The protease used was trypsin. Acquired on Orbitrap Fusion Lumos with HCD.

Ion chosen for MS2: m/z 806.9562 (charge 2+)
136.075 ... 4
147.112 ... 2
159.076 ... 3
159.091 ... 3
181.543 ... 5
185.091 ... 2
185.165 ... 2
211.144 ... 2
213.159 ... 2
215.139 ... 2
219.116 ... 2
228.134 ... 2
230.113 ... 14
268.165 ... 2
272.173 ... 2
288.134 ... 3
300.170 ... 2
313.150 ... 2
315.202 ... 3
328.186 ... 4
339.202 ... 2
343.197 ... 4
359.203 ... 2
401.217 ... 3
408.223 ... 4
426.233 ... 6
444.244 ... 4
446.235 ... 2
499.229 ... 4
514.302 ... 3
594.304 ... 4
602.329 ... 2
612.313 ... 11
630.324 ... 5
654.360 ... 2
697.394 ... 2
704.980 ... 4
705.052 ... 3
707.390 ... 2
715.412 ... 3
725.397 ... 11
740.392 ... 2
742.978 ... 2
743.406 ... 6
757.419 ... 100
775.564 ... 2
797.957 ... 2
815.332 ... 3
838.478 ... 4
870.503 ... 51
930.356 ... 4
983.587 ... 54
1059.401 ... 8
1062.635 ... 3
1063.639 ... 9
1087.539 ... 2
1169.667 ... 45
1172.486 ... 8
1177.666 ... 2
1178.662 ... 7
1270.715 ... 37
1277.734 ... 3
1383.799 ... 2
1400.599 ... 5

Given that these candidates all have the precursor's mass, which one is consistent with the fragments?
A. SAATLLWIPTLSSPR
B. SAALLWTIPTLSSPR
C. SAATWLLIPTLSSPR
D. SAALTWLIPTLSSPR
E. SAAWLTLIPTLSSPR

The answer is SAALTWLIPTLSSPR, option D. How many b and y ions match? 11 for A, 11 for B, 11 for C, 15 for D and 11 for E.

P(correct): 99%
Marked peaks: y7 at 757.419; y9 at 983.587; y8 at 870.503; y10 at 1169.667; y11 at 1270.715; b3 at 230.113; b7-18 at 725.397; b6-18 at 612.313; b5-18 at 426.233; b7 at 743.406; b6 at 630.324; b5 at 444.244; b4 at 343.197; b8-18 at 838.478; int TW at 288.134; int LTW at 401.217; immonium W at 159.091; a4 at 315.202; a7 at 715.412; int LTWL at 514.302; b2 at 159.076; int LT at 215.139; int WL at 300.170; int SP at 185.091; y2 at 272.173; y3 at 359.203; y12 at 1383.799; precursor-18^2 at 797.957; int IP at 211.144; y4 at 446.235; a6 at 602.329; y7-17 at 740.392